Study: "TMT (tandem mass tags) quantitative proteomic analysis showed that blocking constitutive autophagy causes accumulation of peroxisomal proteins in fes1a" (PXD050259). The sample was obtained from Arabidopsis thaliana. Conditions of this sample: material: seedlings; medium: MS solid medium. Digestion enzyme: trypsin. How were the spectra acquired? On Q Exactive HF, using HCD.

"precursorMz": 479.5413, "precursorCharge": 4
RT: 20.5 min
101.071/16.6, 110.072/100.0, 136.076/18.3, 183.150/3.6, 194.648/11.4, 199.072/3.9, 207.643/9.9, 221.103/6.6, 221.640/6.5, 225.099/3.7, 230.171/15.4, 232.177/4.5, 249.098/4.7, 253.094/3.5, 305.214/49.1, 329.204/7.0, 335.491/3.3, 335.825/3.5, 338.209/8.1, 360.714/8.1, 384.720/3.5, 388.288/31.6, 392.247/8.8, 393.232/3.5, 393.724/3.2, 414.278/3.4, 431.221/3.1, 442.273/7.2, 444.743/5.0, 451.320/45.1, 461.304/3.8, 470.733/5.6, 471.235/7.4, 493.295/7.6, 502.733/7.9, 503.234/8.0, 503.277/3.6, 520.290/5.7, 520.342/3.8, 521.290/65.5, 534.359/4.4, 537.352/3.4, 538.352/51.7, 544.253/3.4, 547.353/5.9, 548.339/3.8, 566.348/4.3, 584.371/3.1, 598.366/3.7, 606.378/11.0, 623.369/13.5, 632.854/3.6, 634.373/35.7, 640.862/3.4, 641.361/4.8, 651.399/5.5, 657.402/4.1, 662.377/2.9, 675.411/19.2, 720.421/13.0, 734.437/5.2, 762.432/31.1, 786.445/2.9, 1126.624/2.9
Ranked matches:
- NK[TMTpro]DTK[TMTpro]PGDK[TMTpro] (99%)
Modified residues: a TMTpro tag on K2, a TMTpro tag on K5 and a TMTpro tag on K9
Elemental formula: C65[13C]21H146N16[15N]6O25
Calculated mass: 1914.1356 Da
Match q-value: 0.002
Residues whose order the peaks leave open: N1-K2, T4-K5
Peak identities: 305.214 -> tag ion, 451.320 -> y1, 675.411 -> b7(2+), 623.369 -> y3, 720.421 -> y4, 360.714 -> y4(2+), 547.353 -> b2, 566.348 -> y2, 548.339 -> y2-H2O, 598.366 -> b5(2+), 662.377 -> b3